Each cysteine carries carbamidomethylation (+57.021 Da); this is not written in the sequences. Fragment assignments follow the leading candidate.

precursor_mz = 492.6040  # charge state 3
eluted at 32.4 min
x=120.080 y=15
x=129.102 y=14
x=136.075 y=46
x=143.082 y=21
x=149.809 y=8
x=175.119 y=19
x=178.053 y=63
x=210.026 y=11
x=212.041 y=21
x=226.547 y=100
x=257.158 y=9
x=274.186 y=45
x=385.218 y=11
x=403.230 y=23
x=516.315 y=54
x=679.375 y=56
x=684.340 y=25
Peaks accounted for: 679.375 (y5), 516.315 (y4), 136.075 (imm. Y), 274.186 (y2), 684.340 (b7), 403.230 (y3), 143.082 (b2), 175.119 (y1), 385.218 (b4), 257.158 (y2-NH3)
Match: AANKGQNLYIEVR, probability 99%
Modified residues: none
Formula: C64H106N20O20
Precursor neutral mass: 1474.790 Da
Termini: one end was not made by the enzyme
Order not shown by the fragments: N3-K4, G5-N7

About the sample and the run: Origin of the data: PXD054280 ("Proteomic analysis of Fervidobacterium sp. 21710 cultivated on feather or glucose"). The study asks which enzymes the thermophilic anaerobic bacterium Fervidobacterium sp. 21710 uses to degrade chicken feather keratin. Cells were grown with feather or glucose as sole carbon source, and both the cellular proteome and the exoproteome were analysed by label-free shotgun proteomics and compared between feather and glucose cultures. Sample conditions: organism: Fervidobacterium sp; strain: DSM 21710; genome: CP126500. The digesting enzyme was trypsin. Spectra were acquired on Orbitrap Exploris 480.